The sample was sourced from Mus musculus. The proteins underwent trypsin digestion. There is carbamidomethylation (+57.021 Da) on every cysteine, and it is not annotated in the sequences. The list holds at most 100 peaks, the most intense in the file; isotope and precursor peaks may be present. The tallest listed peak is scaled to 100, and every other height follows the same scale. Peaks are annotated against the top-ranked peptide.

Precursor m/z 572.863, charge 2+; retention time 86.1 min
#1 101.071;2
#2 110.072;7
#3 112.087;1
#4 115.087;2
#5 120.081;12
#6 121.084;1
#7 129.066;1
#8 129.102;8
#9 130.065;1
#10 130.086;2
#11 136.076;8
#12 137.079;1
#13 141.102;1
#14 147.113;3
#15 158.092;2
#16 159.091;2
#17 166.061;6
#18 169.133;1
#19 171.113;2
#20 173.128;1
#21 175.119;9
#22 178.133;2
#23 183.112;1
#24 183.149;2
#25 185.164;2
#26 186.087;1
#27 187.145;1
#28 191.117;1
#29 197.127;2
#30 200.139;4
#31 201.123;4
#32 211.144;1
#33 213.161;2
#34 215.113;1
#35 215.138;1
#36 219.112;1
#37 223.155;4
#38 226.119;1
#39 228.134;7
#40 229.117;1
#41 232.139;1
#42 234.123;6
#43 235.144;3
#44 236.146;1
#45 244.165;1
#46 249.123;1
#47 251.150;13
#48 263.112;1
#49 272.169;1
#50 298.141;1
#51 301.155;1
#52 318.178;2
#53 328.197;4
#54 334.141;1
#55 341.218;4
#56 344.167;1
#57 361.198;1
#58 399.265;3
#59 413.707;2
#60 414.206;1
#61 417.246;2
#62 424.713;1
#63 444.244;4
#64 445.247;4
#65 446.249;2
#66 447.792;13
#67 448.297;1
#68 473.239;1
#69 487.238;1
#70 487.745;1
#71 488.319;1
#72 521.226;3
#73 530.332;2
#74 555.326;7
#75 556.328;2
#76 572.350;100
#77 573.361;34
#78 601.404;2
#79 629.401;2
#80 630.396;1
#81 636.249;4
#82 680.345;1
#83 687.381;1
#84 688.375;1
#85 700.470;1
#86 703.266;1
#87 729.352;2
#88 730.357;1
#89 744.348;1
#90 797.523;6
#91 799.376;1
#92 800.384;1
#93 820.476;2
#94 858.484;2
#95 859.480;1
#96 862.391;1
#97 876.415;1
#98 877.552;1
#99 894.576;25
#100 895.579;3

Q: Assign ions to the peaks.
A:
ion	m/z
y1 +R	175.119
y4 +LIS	488.319
y5 +L	601.404
y6 +V	700.470
y7 +P	797.523
y7^2+	399.265
y8 +P	894.576
y8^2+	447.792
b2 +LH	251.150
y1-17	158.092
y8-17	877.552
a2	223.155
Imm-H	110.072
Imm-R-17	112.087
y8^2+ iso1	448.297
y8 iso1	895.579

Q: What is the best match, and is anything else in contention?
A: LHPPVLLISR
Posterior probability: 99%
Probable co-eluting peptide: VKDRDDFPIVLVGNK, charge 3, m/z 572.32; its peaks: y1 147.113, y3 318.178, y4 417.246, y5 530.332, y6 629.401, b6 729.352, b7 876.415